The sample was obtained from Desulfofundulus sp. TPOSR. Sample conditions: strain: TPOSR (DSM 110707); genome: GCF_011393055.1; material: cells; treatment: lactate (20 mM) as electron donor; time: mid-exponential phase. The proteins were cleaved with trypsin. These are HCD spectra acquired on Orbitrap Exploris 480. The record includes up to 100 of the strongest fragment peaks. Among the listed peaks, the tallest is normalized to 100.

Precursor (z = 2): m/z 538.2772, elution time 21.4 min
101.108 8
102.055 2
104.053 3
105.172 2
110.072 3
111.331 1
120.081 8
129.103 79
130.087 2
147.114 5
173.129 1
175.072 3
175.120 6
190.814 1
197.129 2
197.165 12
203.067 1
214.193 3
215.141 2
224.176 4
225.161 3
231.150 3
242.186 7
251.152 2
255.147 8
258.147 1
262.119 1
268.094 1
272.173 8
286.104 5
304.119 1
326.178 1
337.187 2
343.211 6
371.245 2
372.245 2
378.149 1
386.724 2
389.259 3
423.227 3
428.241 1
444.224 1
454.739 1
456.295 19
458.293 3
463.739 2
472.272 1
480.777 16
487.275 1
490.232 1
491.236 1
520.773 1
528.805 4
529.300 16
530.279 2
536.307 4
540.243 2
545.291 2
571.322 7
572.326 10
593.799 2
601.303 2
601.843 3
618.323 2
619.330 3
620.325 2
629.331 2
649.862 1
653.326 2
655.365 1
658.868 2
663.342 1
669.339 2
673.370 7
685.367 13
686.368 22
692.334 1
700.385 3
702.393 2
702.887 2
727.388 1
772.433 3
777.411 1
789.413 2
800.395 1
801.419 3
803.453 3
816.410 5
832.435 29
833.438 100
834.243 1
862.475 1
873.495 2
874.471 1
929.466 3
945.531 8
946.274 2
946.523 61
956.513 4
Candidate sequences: {"DSTVHLFEK": "90%"}
Modifications: none | Elemental formula: C48H74N12O16 | Calculated mass: 1074.5346 Da | Bonds covered: 7 of 8 | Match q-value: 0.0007 | Measured neutral mass: 1074.540 Da
Labelled peaks:
m/z 101.108: K immonium
m/z 102.055: E immonium
m/z 110.072: H immonium
m/z 120.081: F immonium
m/z 129.103: y1-H2O
m/z 130.087: y1-NH3
m/z 147.114: y1
m/z 175.072: a2
m/z 203.067: b2
m/z 258.147: y2-H2O
m/z 286.104: b3-H2O
m/z 304.119: b3
m/z 337.187: y5(2+)
m/z 386.724: y6(2+)
m/z 423.227: y3
m/z 428.241: y7-H2O(2+)
m/z 536.307: y4
m/z 540.243: b5
m/z 653.326: b6
m/z 655.365: y5-H2O
m/z 673.370: y5
m/z 772.433: y6
m/z 800.395: b7
m/z 873.495: y7